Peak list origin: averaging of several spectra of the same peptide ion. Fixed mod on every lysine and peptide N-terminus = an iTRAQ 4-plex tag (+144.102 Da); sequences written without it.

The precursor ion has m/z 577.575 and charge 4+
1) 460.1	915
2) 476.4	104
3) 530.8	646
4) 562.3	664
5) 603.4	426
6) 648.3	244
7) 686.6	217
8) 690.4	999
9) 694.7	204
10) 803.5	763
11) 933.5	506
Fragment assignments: y5 (603.4) | y6 (690.4) | y7 (803.5)
Leading candidate: ELKEISKDEISDALER (tentative)

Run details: The biological source of the sample is Arabidopsis thaliana. Fragmentation = CID. Fragment tolerance: 0.5 m/z.